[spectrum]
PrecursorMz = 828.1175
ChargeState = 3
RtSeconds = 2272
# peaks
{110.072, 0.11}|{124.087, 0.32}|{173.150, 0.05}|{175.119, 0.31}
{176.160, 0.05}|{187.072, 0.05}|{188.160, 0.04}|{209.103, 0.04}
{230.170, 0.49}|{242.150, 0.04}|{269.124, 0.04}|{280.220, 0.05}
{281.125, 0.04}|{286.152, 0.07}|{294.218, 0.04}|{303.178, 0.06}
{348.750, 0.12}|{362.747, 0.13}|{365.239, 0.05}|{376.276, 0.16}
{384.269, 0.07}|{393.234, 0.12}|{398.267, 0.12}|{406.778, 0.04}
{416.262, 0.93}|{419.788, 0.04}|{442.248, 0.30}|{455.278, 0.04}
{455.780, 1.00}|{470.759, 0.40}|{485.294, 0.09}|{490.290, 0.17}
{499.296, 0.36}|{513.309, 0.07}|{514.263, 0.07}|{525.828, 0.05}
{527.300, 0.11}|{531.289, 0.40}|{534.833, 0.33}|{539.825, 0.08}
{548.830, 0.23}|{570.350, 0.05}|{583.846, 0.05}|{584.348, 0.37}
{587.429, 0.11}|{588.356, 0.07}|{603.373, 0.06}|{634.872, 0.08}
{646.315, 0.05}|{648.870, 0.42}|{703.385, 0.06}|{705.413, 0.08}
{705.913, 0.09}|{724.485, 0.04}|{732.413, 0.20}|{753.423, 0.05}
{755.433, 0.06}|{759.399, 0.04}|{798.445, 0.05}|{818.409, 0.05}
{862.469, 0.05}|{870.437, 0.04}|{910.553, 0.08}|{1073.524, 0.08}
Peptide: (tmt)-K(tmt)HADSVAELGEQIDN(deam)LQR
Certainty: 0.99
PTMs: a TMT 6/10/11-plex tag on the N-terminus, a TMT 6/10/11-plex tag on K1 and deamidation on N15
Chemical formula: C100[13C]8H178N28[15N]2O36
Calculated monoisotopic mass: 2481.3229 Da
Precursor mass error: +3.1 ppm
Backbone bonds with an ion: 16 of 17
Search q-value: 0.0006
Residues the ladder does not order: G10-E11
Fragment matches:
- b4++, 455.780
- y3, 416.262
- whole tag, 230.170
- b8++, 648.870
- y4, 531.289
- b7++, 584.348
- b5++, 499.296
- y1, 175.119
- b6++, 548.830
- b5-H2O++, 490.290
- b2++, 362.747
- b3++, 398.267
- b1, 587.429
- immonium H, 110.072
- b9++ isotope, 705.913
- b6-H2O++, 539.825
- y9, 1073.524
- b9++, 705.413
- b4, 910.553
- y2-NH3, 286.152
- y4-NH3, 514.263
- y2, 303.178
- b11++, 798.445
- internal AD, 187.072
- y5, 646.315
- b12++, 862.469
- internal HA, 209.103
- internal QI, 242.150
- b2, 724.485
- y7-NH3, 870.437
- y6, 759.399
- b1++, 294.218

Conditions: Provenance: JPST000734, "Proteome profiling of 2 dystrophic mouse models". Species of origin: Mus musculus. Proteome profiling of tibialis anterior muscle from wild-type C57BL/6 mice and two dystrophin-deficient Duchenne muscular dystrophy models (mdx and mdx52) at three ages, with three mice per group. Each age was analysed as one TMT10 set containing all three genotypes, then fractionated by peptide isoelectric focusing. Sample conditions: strain: C57BL/6 background; material: tibialis anterior muscle; health: mixed: healthy and Duchenne muscular dystrophy models; time: 16 weeks of age; multiplexed genotypes: wild type, mdx, mdx52 (3 mice each); fraction: IEF fraction 43. The digesting enzyme was trypsin. Acquired on Q Exactive with HCD.